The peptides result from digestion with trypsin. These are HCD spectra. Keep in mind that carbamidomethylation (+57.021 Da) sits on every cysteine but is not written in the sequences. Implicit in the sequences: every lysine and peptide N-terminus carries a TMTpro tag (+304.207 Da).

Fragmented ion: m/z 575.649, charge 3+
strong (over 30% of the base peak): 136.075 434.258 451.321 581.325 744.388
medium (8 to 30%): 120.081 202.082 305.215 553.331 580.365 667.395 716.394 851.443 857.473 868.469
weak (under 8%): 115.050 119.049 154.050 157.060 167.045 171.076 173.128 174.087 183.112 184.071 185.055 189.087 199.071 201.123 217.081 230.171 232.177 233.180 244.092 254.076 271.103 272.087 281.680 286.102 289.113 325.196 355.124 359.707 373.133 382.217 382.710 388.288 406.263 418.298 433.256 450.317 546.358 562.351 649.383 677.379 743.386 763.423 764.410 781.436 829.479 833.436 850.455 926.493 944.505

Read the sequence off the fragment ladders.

Precursor neutral mass is 1723.925 Da (m/z 575.649, charge state 3+).

The y ladder begins at 19.018 (water plus a proton) and is read from the C-terminus:
y1 451.321: +432.303 = K(+304.21)
y2 580.365: +129.044 = E
y3 667.395: +87.030 = S
y4 781.436: +114.041 = N
y5 868.469: +87.033 = S
From the last y ion to the whole peptide (MH+): 856.46 = an unassigned stretch

Stepping through the b ions from the N-terminus, beginning from a proton (1.007):
b1 434.258: +433.251 = E with the terminal +304.21
b2 581.325: +147.067 = F
b3 744.388: +163.063 = Y
b4 857.473: +113.085 = L/I
b5 944.505: +87.032 = S

Assigned peptide EFYLSNSEK, theoretical mass 1723.928 Da. Telling L from I takes more than these masses.

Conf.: 0.99
Peak assignments:
m/z 744.388: b3
m/z 581.325: b2
m/z 136.075: imm. Y
m/z 451.321: y1
m/z 434.258: b1
m/z 716.394: a3
m/z 580.365: y2
m/z 667.395: y3
m/z 857.473: b4
m/z 553.331: a2
m/z 202.082: internal SN
m/z 851.443: y5-NH3
m/z 305.215: cleaved tag
m/z 120.081: imm. F
m/z 868.469: y5
m/z 781.436: y4
m/z 562.351: y2-H2O
m/z 926.493: b5-H2O
m/z 764.410: y4-NH3
m/z 944.505: b5
m/z 829.479: a4
m/z 406.263: a1
m/z 271.103: internal SNS-H2O
m/z 189.087: internal SE-CO
m/z 174.087: internal SN-CO
m/z 217.081: internal SE
m/z 649.383: y3-H2O
m/z 199.071: internal SE-H2O
m/z 184.071: internal SN-H2O
m/z 850.455: y5-H2O
m/z 289.113: internal SNS
m/z 281.680: y2-H2O++
m/z 763.423: y4-H2O
m/z 382.710: y4-NH3++
m/z 173.128: internal LS-CO
m/z 183.112: internal LS-H2O
m/z 382.217: y4-H2O++
m/z 201.123: internal LS
m/z 325.196: y3-H2O++